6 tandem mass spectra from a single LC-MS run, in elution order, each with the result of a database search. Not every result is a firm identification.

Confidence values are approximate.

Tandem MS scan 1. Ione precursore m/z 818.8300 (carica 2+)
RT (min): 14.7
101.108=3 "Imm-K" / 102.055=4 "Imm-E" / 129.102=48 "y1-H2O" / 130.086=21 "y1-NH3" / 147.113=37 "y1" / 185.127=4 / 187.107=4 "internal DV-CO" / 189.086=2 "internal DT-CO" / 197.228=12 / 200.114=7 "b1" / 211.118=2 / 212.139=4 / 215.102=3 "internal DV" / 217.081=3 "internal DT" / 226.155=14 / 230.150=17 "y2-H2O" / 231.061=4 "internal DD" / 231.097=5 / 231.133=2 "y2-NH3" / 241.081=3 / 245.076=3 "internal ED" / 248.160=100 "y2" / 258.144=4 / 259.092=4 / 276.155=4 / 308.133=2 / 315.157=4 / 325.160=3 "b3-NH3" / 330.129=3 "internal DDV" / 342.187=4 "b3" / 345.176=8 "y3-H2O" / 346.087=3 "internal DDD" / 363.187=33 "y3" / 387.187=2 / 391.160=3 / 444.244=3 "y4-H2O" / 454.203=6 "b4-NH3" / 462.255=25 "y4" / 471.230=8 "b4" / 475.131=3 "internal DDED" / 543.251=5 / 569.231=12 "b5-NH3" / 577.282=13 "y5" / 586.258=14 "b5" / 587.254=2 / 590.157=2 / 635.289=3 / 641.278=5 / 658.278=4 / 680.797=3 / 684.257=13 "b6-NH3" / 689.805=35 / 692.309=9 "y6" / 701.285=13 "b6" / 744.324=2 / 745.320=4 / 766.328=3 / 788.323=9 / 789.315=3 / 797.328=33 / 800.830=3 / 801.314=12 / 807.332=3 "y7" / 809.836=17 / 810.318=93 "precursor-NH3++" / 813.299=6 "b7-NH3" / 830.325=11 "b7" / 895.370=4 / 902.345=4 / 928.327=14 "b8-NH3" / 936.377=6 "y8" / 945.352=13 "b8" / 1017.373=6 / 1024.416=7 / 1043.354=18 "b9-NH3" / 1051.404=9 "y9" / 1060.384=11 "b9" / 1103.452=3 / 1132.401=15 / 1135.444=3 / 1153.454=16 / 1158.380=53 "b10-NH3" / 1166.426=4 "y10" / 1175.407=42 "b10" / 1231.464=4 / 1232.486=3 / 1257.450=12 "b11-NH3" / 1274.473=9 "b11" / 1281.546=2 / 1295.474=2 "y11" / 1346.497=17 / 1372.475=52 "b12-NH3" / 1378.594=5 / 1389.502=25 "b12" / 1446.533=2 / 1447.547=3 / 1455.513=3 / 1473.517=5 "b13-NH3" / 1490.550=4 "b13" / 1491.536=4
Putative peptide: (+43.01)-RAAEDDEDDDVDTK, probability 0.99
Modifications: carbamylation on the N-terminus | Intensity explained: 72% | Cleavages seen: 12 of 13 | Source protein: Prothymosin alpha (PTMA, P06454) | Species: Homo sapiens
Probably co-isolated: EEPKEEEMTEEEK [z=2] - b2 259.092, y2 276.155, y5 635.289, y6 766.328, y7 895.370, y8 1024.416, b9 1103.452, y9 1153.454, y10 1281.546, y11 1378.594

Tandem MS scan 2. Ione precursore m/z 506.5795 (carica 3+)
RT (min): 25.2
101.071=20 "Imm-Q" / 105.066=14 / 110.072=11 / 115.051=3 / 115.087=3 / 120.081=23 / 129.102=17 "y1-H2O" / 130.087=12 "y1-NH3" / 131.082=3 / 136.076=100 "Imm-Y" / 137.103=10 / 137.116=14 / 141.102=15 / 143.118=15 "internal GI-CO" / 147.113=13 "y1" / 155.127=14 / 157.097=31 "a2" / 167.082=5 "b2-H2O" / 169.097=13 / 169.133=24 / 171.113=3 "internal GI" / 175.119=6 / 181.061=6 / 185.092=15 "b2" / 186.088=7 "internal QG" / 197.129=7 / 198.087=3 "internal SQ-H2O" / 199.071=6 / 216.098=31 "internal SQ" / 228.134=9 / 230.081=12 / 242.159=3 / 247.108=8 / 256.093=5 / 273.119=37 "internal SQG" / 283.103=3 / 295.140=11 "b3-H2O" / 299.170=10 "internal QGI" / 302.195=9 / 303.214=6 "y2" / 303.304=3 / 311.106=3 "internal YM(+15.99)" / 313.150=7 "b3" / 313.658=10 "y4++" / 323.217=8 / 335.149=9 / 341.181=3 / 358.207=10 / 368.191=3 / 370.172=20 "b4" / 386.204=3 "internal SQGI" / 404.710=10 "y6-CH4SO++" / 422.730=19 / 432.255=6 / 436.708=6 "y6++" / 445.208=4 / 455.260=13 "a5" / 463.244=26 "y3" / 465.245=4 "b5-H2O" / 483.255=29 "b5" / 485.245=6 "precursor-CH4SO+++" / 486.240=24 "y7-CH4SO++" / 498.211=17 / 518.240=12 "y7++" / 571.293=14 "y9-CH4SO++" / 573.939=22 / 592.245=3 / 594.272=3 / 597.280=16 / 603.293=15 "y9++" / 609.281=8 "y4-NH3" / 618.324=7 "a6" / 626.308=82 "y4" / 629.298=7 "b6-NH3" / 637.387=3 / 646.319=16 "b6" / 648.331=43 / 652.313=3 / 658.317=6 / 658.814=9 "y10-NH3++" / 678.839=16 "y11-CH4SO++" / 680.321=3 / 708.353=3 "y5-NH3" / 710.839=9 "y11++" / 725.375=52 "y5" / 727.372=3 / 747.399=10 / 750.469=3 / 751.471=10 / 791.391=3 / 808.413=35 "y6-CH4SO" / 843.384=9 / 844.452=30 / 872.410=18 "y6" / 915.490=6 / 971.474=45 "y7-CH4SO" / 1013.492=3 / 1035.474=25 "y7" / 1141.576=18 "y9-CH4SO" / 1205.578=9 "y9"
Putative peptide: PSQGIYM(+15.99)VYC(+57.02)RK, probability 0.99
Modifications: oxidation on M7 and carbamidomethylation on C10 | Intensity explained: 65% | Cleavages seen: 11 of 11 | Source protein: PHD finger protein 6 (PHF6, Q8IWS0) | Species: Homo sapiens

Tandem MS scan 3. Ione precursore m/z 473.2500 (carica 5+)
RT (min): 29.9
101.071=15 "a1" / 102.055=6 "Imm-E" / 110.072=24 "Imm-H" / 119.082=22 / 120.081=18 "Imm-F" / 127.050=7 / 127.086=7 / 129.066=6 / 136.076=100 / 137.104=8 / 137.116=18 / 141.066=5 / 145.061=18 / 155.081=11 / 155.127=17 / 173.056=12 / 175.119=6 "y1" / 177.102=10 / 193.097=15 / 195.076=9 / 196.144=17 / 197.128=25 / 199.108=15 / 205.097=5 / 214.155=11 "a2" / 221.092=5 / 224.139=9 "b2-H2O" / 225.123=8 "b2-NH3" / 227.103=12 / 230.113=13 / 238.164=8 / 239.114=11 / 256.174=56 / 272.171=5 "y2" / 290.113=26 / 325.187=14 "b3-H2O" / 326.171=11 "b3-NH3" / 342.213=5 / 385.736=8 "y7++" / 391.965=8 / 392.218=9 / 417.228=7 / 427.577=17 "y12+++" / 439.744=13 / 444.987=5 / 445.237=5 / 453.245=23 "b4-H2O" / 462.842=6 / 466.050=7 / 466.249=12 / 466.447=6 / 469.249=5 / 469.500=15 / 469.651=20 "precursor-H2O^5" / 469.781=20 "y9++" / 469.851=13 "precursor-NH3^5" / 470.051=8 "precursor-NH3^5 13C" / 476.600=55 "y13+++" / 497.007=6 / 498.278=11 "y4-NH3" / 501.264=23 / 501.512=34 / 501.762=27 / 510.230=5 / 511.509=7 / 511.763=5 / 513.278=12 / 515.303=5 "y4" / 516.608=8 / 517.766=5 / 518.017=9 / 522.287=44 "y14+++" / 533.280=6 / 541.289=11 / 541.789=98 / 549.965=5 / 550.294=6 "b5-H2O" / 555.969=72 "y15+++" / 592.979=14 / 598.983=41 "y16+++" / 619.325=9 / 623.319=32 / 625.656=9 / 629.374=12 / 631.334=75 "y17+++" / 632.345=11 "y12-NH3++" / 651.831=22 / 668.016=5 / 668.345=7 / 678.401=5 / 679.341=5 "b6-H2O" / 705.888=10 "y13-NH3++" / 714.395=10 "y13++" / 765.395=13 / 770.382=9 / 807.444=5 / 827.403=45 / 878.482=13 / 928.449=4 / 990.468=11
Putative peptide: QLTQPETHFGREPAAAISRPR, probability 0.90
Modifications: none | Intensity explained: 36% | Cleavages seen: 11 of 20 | Source protein: Drebrin-like protein (DBNL, Q9UJU6) | Species: Homo sapiens

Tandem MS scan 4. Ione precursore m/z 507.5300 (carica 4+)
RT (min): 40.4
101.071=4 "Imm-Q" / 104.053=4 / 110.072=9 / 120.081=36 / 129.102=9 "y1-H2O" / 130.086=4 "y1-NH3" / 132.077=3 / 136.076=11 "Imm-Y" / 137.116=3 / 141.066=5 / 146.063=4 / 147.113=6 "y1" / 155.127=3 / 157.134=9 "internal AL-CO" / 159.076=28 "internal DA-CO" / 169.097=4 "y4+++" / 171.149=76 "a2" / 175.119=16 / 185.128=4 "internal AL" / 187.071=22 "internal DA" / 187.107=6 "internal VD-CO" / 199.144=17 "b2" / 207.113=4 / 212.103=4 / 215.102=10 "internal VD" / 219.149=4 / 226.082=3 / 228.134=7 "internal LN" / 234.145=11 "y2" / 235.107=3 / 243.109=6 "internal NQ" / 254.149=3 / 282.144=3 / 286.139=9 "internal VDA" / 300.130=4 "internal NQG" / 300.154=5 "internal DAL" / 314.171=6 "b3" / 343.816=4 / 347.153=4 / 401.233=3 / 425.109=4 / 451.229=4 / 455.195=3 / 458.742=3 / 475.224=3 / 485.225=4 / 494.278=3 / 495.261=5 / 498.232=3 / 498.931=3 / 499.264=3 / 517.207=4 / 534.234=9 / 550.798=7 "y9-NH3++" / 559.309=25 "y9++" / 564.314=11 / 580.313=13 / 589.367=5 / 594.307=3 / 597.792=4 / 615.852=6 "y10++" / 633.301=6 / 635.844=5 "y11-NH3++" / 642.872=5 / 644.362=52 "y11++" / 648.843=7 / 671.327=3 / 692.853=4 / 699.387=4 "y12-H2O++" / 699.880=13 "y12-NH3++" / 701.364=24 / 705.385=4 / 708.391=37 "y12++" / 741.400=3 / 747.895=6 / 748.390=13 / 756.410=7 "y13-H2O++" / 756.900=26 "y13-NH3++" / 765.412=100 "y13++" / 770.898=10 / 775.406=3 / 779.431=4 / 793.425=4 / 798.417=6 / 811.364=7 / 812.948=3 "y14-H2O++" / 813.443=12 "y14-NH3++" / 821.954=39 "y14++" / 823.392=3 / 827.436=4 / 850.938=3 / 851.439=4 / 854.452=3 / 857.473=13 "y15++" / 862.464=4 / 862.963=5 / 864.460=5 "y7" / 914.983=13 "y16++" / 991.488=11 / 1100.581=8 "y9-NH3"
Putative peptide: VVDALNQGLPRVPYRDSK, probability 0.99
Modifications: none | Intensity explained: 64% | Cleavages seen: 12 of 17 | Source protein: Kinesin-like protein KIF22 (KIF22, Q14807) | Species: Homo sapiens

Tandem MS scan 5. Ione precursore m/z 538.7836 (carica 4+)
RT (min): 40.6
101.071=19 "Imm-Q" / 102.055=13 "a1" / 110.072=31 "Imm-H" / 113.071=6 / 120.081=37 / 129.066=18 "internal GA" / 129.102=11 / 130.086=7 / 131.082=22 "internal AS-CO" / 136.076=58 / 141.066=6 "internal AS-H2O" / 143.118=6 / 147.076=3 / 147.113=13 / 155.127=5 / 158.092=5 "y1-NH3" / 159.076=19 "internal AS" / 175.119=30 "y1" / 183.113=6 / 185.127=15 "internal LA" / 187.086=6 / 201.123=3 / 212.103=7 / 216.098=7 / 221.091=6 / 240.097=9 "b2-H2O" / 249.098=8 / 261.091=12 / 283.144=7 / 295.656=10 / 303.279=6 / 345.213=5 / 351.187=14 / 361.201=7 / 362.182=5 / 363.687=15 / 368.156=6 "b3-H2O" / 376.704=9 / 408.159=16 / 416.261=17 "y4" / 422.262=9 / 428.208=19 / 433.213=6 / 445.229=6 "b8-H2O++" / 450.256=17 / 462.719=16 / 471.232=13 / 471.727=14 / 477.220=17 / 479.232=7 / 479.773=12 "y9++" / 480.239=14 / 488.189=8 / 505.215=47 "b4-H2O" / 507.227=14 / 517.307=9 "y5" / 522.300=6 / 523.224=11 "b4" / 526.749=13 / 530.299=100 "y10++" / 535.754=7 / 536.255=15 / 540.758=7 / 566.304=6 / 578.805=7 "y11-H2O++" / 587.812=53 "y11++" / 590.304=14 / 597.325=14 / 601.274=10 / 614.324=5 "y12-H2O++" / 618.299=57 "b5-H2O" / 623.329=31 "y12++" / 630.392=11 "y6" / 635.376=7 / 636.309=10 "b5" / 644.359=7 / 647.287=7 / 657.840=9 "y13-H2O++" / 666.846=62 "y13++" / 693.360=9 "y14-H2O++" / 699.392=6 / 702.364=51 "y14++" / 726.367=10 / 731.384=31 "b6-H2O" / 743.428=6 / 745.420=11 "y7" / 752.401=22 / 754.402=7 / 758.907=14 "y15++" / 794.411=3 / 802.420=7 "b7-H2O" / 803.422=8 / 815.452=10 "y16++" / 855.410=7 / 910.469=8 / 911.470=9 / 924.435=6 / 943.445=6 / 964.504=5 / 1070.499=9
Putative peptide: EQQHLLASADTGRDLTGALR, probability 0.99
Modifications: none | Intensity explained: 53% | Cleavages seen: 13 of 19 | Source protein: Spectrin beta chain, non-erythrocytic 2 (SPTBN2, O15020) | Species: Homo sapiens

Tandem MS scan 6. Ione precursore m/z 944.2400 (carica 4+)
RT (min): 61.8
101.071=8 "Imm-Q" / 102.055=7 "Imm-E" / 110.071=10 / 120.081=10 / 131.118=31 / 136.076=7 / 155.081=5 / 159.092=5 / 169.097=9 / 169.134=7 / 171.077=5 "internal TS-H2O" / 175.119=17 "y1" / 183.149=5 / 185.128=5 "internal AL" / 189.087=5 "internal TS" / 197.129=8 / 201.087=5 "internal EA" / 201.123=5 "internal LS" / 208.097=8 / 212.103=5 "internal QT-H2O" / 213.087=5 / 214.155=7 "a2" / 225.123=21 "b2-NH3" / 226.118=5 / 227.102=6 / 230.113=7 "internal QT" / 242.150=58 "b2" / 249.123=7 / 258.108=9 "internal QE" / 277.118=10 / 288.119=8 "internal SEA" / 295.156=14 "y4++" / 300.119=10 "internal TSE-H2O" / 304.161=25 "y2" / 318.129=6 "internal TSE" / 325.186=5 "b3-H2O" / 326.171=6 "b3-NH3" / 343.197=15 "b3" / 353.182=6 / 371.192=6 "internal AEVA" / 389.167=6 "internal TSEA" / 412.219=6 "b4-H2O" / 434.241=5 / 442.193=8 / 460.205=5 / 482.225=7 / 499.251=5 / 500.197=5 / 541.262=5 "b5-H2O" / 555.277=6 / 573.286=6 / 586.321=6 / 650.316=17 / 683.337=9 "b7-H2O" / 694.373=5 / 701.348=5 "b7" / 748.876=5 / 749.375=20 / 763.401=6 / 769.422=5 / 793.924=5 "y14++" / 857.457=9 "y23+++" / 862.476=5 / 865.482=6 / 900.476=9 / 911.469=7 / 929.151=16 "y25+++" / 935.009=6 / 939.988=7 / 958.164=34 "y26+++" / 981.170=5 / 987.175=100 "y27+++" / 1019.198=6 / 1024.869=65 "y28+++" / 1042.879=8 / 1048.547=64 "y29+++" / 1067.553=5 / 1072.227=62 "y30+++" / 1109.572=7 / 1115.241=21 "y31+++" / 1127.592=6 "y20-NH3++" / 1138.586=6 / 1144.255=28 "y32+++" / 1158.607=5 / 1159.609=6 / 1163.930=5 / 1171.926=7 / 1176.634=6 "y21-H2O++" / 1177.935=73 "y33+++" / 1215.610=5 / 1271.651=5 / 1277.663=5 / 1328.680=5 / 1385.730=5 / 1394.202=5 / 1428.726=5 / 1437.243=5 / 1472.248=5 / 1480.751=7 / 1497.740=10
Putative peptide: LQTSEAALSSSQAEVASLRQETVAQAALLTEREER picked at isotope +1, probability 0.80

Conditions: The sample was taken from Homo sapiens. Sample details: strain: HEK293; material: cells; extract: total proteome; method: SILAC labelling; fraction: 03. Enzyme used for proteolysis: trypsin. Precursors were fragmented using HCD.